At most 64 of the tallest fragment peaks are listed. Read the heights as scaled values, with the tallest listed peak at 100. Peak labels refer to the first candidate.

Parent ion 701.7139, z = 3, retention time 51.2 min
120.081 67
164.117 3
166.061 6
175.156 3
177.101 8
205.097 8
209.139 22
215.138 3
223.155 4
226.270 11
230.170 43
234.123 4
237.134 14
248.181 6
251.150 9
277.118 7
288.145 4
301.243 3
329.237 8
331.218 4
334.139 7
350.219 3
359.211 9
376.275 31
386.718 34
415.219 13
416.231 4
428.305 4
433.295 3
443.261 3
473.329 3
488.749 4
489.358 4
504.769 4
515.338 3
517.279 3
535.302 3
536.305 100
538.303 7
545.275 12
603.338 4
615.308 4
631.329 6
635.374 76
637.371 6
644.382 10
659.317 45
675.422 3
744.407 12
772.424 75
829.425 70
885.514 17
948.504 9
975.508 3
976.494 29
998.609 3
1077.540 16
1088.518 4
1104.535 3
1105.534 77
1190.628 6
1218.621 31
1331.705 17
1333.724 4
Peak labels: imm(F) = 120.081 | int GF-28 = 177.101 | int GF = 205.097 | int HV-28 = 209.139 | int IH-28 = 223.155 | whole tag = 230.170 | int HV = 237.134 | int IH = 251.150 | int FE = 277.118 | a1 = 331.218 | int GFE = 334.139 | int IHV = 350.219 | b1 = 359.211 | y1 = 376.275 | y4(2+) = 386.718 | b2 = 416.231 | y5(2+) = 443.261 | a3 = 517.279 | y2 = 536.305 | b3 = 545.275 | y3 = 635.374 | b4 = 659.317 | y4 = 772.424 | b6 = 829.425 | y5 = 885.514 | b7 = 976.494 | y6 = 998.609 | a8 = 1077.540 | b8 = 1105.534 | a9 = 1190.628 | b9 = 1218.621 | b10 = 1331.705
Candidate: (+229.16)-EGENIGFEIIHVC(+57.02)K(+229.16)
Chance of being right: 0.99
PTMs: a TMT 6/10/11-plex tag on the N-terminus, carbamidomethylation on C13 and a TMT 6/10/11-plex tag on K14
Formula: C88[13C]8H153N21[15N]2O27S
Error: -1.8 ppm
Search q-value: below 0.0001
Protein: DNA topoisomerase 3-alpha (TOP3A, Q13472)
Protein's organism: Homo sapiens
Order not fixed by the main ion series: I5-G6

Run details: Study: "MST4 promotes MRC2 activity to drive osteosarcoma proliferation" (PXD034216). The sample under study is from Homo sapiens. Sample conditions: strain: SaOS-2; material: osteosarcoma cells; tmt mix: MST4 overexpression and empty vector control, three replicates each. Cleaved with trypsin. Instrument: Orbitrap Fusion; fragmentation: HCD.